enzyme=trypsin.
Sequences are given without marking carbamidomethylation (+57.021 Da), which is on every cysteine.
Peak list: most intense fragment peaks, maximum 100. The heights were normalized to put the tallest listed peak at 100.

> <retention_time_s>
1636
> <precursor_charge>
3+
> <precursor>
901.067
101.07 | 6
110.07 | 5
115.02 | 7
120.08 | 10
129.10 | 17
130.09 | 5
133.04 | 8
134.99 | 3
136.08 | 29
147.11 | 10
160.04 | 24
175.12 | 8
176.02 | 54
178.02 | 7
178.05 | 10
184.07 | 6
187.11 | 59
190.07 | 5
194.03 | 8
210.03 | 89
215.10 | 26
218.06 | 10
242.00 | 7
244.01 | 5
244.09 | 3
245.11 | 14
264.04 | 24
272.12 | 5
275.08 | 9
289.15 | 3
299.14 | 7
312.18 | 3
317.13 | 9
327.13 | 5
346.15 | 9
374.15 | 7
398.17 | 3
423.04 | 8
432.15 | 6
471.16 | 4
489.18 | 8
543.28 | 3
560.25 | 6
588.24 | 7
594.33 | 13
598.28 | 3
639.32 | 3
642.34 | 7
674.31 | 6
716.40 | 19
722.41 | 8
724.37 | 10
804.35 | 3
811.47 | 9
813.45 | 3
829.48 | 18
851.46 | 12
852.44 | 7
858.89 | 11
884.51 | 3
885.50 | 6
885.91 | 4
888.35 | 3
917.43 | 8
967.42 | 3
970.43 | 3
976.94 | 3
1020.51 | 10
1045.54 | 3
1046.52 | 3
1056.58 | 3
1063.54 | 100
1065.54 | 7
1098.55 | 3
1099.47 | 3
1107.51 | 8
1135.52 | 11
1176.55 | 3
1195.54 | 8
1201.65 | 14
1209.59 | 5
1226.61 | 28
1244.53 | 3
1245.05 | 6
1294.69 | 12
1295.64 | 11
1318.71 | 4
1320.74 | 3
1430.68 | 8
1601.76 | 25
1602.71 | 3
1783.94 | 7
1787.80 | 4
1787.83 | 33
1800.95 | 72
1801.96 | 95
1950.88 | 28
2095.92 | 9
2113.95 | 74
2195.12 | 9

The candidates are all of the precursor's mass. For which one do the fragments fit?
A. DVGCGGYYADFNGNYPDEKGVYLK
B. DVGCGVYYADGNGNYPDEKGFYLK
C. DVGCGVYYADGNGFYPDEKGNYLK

Option: C; peptide: DVGCGVYYADGNGFYPDEKGNYLK. b and y ions matched to peaks: 6 for A, 13 for B and 17 for C.

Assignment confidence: almost certain, 99%
Fragment ions:
Imm-F	120.08
y1-H2O+	129.10
y1-NH3+	130.09
Imm-C(cam)	133.04
Imm-Y	136.08
y1+	147.11
a2+	187.11
int(GC-CO)	190.07
b2+	215.10
int(GC)	218.06
int(ADG)	244.09
b3+	272.12
int(GCG)	275.08
y5-NH3++	289.15
int(YY-CO)	299.14
int(VGC)	317.13
int(YY)	327.13
int(VGCG)	374.15
int(YYA)	398.17
b4+	432.15
b5-H2O+	471.16
b5+	489.18
a6+	560.25
b6+	588.24
y5+	594.33
y7+	851.46
y15++	858.89
y16-NH3++	885.91
y17-NH3++	967.42
y9-H2O+	1045.54
y9-NH3+	1046.52
y9+	1063.54
y20++	1135.52
y10-NH3+	1209.59
y10+	1226.61
y12+	1430.68
y14+	1601.76
y16+	1787.83
y17+	1950.88
y18-H2O+	2095.92
y18+	2113.95